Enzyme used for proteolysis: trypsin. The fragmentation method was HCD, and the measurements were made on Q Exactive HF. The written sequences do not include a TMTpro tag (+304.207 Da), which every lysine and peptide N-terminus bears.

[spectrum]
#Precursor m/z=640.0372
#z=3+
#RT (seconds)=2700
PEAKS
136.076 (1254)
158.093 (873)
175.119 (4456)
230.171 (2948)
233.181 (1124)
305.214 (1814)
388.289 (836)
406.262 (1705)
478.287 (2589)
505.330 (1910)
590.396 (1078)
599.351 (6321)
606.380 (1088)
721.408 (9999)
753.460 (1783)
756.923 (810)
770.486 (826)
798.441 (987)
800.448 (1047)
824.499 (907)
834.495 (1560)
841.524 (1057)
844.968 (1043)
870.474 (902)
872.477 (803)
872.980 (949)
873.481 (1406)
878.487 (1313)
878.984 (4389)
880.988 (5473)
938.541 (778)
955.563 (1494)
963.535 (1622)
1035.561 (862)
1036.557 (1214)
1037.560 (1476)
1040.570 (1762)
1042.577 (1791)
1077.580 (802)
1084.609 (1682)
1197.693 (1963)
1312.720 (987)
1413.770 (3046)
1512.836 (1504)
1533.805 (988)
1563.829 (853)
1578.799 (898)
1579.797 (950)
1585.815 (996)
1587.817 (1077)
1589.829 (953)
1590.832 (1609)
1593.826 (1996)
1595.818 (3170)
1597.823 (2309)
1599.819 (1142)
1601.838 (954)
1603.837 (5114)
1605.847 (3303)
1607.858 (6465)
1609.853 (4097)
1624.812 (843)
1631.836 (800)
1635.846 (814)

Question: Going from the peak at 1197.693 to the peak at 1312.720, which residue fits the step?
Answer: The spacing of 115.027 matches aspartate (D), whose residue mass is 115.027.

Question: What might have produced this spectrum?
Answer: TVTDLENAYKR - high, 99%

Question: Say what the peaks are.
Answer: {"136.076": "imm(Y)", "158.093": "y1-NH3", "175.119": "y1", "305.214": "cleaved tag", "406.262": "b1", "478.287": "y5^2", "505.330": "b2", "590.396": "y2-NH3", "599.351": "y7^2", "606.380": "b3", "721.408": "b4", "753.460": "y3-NH3", "756.923": "y10^2", "770.486": "y3", "824.499": "y4-NH3", "834.495": "b5", "841.524": "y4", "938.541": "y5-NH3", "955.563": "y5", "963.535": "b6", "1077.580": "b7", "1084.609": "y6", "1197.693": "y7", "1312.720": "y8", "1413.770": "y9", "1512.836": "y10"}

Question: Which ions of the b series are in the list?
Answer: b1, b2, b3, b4, b5, b6 and b7.

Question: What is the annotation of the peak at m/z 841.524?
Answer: At m/z 841.524 the ion is y4, which denotes the last 4 residues (AYKR), charge 1+.

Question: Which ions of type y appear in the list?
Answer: y1, y3, y4, y5, y6, y7, y8, y9 and y10.

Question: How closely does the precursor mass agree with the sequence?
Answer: Referenced to the computed m/z of 640.0345, the error is +4.2 ppm.